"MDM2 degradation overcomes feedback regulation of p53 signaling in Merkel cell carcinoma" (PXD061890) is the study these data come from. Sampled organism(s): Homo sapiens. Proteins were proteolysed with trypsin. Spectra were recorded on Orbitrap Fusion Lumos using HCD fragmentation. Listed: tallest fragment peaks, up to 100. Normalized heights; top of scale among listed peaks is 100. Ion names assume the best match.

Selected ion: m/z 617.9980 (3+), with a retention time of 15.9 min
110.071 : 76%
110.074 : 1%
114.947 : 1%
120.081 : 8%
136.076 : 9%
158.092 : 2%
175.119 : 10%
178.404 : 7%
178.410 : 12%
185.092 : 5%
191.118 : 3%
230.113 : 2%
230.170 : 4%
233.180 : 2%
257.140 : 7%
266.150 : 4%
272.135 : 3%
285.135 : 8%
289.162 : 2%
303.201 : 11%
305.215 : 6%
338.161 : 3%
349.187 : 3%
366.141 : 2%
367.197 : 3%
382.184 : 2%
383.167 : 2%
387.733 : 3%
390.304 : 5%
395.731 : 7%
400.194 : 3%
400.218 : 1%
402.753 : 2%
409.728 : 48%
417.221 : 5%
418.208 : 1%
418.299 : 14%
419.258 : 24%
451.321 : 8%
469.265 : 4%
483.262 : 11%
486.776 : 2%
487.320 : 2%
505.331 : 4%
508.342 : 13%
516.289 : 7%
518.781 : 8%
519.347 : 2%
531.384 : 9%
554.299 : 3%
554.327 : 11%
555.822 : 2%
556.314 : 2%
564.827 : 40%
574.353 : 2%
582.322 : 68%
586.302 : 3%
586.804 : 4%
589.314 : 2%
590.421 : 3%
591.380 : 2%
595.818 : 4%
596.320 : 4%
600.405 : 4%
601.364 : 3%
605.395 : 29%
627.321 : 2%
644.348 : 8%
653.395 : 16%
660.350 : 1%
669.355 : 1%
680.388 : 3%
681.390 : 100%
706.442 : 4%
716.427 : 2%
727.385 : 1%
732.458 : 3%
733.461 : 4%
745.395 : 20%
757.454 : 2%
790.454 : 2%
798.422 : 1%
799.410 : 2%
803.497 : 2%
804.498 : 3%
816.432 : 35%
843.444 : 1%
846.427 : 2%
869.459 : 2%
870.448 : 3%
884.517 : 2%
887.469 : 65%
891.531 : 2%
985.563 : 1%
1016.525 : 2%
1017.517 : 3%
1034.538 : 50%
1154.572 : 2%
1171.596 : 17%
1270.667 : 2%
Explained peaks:
y1 +R 175.119
y2 +N 289.162
y3 +Q 417.221
y4 +V 516.289
y5 +Q 644.348
y6 +T 745.395
y7 +A 816.432
y8 +A 887.469
y9 +F 1034.538
y10 +H 1171.596
y10²⁺ 586.302
y11 +V 1270.667
b1 +[+304.2071]-N 419.258
b2 +Y 582.322
b3 +V 681.390
b4²⁺ +H 409.728
b5²⁺ +F 483.262
b6²⁺ +A 518.781
b7²⁺ +A 554.299
y1-NH3 158.092
y2-NH3 272.135
y3-NH3 400.194
y5-NH3 627.321
y6-H2O 727.385
y7-H2O 798.422
y7-NH3 799.410
y8-H2O 869.459
y8-NH3 870.448
y9-H2O 1016.525
y9-NH3 1017.517
y10-NH3 1154.572
b8-H2O²⁺ 595.818
a2 554.327
a3 653.395
internal TQ 230.113
internal HF-CO 257.140
internal HF 285.135
internal ATQV 400.218
H immonium 110.071
F immonium 120.081
Y immonium 136.076
whole tag 305.215
y10²⁺ M+1 586.804
b8-H2O²⁺ M+1 596.320
Peptide call: [+304.2071]-NYVHFAATQVQNR
Confidence in the match: secure
Alternative assignments: n/a
Calculated mass: 1850.9712 Da; Explained intensity: 72%; Bonds covered: 12 of 12; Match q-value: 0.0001; Protein match: E3 ubiquitin-protein ligase TRIM33 (TRIM33, Q9UPN9); Neutral mass: 1850.972 Da; Order taken from the database: none